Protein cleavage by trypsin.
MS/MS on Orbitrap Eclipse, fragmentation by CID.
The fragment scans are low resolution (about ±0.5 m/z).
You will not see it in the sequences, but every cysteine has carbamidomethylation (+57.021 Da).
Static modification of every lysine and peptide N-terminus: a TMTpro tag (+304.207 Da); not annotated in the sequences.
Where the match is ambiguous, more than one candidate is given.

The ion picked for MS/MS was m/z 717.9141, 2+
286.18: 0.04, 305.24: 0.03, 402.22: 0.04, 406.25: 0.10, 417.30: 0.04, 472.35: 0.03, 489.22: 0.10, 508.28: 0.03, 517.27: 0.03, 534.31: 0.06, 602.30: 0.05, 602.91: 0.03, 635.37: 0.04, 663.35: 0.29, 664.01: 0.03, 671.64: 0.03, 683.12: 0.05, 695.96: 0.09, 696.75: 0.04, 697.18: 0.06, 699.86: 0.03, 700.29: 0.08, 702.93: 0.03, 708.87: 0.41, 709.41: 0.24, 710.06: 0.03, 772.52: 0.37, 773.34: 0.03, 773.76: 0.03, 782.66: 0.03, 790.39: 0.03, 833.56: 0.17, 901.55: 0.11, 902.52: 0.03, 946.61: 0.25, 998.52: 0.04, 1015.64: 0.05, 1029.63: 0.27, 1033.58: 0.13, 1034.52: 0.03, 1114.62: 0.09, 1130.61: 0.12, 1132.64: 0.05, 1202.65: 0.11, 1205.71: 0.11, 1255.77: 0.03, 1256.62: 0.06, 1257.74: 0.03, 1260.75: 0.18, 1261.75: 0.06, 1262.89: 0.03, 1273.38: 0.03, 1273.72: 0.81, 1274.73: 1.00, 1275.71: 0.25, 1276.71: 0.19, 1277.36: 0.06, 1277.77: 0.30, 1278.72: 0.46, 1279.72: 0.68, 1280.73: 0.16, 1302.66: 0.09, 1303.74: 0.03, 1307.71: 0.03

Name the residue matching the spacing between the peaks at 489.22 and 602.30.
It works out to 113.08, which fits leucine or isoleucine (L/I) (residue mass 113.08).

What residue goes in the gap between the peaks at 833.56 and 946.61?
Peak-to-peak difference 113.05; matches leucine or isoleucine (L/I), residue mass 113.08.

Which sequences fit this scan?
TQEGLLSVQR
Match confidence: 99%

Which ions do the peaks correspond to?
402.22 y(3), 489.22 y(4), 602.30 y(5), 772.52 y(7), 901.55 y(8), 1029.63 y(9), 406.25 b(1), 534.31 b(2), 663.35 b(3), 833.56 b(5), 946.61 b(6), 1033.58 b(7), 1132.64 b(8), 1260.75 b(9), 286.18 y(2)-NH3, 472.35 y(4)-NH3, 517.27 b(2)-NH3, 1015.64 b(7)-H2O, 1114.62 b(8)-H2O, 635.37 a(3), 708.87 parent-H2O++, 773.34 y(7) 13C, 902.52 y(8) 13C, 1034.52 b(7) 13C, 1261.75 b(9) 13C

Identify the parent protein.
Peptidase S45, penicillin amidase (KY5_0653c, A0A291Q1Q8), residues 552 to 561.